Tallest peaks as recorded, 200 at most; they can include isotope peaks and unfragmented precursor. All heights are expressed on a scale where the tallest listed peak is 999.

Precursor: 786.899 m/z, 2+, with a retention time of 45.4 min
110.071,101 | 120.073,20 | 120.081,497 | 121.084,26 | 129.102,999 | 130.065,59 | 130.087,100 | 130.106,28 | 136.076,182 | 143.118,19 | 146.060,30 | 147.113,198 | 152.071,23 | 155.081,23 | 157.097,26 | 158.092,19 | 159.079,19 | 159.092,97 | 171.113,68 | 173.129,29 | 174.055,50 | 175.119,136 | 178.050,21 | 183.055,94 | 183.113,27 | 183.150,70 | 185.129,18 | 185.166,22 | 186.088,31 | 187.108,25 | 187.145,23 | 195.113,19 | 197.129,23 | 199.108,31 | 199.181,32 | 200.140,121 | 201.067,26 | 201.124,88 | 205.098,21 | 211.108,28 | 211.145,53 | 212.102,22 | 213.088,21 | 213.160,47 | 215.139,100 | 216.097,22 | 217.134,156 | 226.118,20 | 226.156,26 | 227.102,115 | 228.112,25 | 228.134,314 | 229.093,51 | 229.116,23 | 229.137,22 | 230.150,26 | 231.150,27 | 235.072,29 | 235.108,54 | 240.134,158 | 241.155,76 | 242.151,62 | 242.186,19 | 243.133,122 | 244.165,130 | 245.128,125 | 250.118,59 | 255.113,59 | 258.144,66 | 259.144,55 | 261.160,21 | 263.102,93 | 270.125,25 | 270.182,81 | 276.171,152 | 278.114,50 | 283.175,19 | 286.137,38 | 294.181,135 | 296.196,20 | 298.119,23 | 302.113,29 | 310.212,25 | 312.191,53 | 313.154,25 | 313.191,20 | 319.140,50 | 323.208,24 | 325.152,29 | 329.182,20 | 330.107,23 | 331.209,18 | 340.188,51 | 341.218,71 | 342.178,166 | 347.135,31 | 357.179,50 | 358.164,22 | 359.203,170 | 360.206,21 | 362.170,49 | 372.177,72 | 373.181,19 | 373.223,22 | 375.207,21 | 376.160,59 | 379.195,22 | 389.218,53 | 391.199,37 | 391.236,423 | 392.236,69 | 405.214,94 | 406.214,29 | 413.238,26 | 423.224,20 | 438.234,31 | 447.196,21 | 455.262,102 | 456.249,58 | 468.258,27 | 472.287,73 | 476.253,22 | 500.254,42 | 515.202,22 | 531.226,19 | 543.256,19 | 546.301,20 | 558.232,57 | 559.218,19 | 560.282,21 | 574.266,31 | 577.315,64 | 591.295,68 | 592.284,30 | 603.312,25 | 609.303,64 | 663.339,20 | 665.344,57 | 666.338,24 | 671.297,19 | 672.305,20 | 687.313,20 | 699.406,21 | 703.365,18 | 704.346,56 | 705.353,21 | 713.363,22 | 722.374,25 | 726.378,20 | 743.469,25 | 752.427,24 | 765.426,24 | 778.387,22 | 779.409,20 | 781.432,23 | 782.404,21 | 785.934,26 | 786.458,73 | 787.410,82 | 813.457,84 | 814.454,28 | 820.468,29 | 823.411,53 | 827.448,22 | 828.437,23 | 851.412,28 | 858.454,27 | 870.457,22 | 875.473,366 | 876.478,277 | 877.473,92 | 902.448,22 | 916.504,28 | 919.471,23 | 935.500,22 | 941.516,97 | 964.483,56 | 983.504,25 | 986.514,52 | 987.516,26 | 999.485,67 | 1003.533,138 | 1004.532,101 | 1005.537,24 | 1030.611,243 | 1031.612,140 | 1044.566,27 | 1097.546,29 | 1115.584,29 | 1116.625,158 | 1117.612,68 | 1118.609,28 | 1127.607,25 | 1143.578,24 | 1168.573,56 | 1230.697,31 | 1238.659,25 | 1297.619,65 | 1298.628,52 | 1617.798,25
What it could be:
  FKEANNFLW[Dioxidation]PFK, 90%
Intensity explained: 30%
Bond coverage: 11 of 11
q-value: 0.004
Protein's organism: Mus musculus
Measured neutral mass: 1571.783 Da
Order not fixed by the main ion series: none
Marked peaks: [(120.081, "imm(F)"), (121.084, "imm(F) 13C"), (129.102, "y(1)-H2O+"), (130.087, "y(1)-NH3+"), (130.106, "y(1)-H2O+ 13C"), (147.113, "y(1)+"), (159.092, "imm(W)"), (259.144, "b(2)-NH3+"), (276.171, "b(2)+"), (294.181, "y(2)+"), (329.182, "KEA internal"), (373.223, "y(3)-H2O+"), (376.160, "NNF internal"), (391.236, "y(3)+"), (392.236, "y(3)+ 13C"), (405.214, "b(3)+"), (406.214, "b(3)+ 13C"), (447.196, "ANNF internal"), (476.253, "b(4)+"), (591.295, "y(4)-H2O+"), (592.284, "y(4)-NH3+"), (609.303, "y(4)+"), (687.313, "b(6)-NH3+"), (704.346, "b(6)+"), (705.353, "b(6)+ 13C"), (713.363, "y(11)++"), (722.374, "y(5)+"), (778.387, "parent-NH3++"), (823.411, "a(7)+"), (851.412, "b(7)+"), (964.483, "b(8)+"), (983.504, "y(7)+"), (1097.546, "y(8)+"), (1168.573, "y(9)+"), (1297.619, "y(10)+"), (1298.628, "y(10)+ 13C")]

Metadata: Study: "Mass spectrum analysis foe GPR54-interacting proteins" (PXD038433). The biological source of the sample is Mus musculus. Sample details: strain: RAW264.7; material: macrophage cell line whole-cell lysate; time: 20 minutes; extract: anti-Gpr54 immunoprecipitation, on-bead tryptic digest. Digestion enzyme: trypsin. Setup: Q Exactive, HCD.